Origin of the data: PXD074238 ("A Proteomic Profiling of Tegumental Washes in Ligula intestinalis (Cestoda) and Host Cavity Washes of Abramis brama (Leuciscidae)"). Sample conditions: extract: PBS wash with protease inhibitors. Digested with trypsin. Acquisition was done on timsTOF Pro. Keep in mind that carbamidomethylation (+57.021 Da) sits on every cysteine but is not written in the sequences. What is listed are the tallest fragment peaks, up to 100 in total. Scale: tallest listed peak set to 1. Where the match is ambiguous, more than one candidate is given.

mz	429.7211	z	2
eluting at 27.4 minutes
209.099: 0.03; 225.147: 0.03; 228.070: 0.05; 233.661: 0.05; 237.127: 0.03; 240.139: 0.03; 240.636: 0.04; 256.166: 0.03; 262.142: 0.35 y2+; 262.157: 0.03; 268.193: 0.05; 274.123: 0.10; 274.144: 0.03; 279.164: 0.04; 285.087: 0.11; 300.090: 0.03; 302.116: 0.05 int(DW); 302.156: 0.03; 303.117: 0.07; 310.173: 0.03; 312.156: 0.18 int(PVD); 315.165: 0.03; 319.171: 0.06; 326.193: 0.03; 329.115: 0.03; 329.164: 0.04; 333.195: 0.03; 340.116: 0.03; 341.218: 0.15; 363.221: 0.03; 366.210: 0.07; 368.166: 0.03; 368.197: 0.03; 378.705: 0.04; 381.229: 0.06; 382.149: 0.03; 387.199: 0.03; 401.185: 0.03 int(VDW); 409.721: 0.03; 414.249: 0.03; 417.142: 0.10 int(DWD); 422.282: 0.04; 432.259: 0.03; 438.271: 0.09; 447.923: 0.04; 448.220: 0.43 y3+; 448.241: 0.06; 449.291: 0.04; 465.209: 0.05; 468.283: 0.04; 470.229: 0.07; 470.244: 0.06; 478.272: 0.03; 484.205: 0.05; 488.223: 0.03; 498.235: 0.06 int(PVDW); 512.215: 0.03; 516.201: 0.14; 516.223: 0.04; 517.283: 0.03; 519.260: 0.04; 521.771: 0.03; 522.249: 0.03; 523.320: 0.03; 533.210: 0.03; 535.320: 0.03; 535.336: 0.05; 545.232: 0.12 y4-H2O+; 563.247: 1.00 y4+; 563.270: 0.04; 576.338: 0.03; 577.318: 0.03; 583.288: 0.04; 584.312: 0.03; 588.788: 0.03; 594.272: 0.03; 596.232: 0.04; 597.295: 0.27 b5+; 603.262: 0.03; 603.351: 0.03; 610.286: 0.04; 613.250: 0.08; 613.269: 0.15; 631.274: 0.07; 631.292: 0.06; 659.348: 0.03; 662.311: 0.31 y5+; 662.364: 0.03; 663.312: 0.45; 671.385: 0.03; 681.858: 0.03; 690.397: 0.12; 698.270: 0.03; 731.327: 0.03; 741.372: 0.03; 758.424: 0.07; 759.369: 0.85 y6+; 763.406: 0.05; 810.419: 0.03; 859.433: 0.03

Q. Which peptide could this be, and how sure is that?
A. VPVDWDK [90%]

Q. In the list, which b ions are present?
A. b5.

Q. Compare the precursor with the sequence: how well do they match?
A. Theoretical m/z = 429.7214, thus error = -0.8 ppm.